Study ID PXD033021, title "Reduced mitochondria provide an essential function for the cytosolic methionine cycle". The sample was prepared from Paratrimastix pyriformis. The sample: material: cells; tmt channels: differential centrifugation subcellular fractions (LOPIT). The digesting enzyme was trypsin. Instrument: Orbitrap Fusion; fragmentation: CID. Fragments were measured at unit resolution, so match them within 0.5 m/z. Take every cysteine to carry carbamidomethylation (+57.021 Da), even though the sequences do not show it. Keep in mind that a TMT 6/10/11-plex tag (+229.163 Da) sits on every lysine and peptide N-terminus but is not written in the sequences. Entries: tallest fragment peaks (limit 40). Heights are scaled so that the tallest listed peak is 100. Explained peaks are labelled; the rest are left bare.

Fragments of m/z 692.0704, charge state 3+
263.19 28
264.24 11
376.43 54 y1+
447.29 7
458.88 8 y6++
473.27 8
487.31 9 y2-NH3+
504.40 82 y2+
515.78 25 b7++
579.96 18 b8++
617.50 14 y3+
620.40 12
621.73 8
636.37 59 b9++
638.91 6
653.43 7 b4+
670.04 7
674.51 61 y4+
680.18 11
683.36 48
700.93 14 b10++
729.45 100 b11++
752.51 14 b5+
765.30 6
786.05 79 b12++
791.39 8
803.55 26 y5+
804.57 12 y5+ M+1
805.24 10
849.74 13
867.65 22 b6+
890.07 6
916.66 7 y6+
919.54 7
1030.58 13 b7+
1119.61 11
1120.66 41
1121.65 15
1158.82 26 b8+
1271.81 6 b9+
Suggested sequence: PLNVVDYQIEGLQK (confident)
Modifications: only the fixed ones; Formula: C89[13C]8H158N20[15N]2O27; Calculated mass: 2073.1876 Da; Precursor error: +0.9 ppm; Bonds covered: 10 of 13; From protein: Ribosome biogenesis protein NOP53 (PAPYR_3600, A0ABQ8UM05)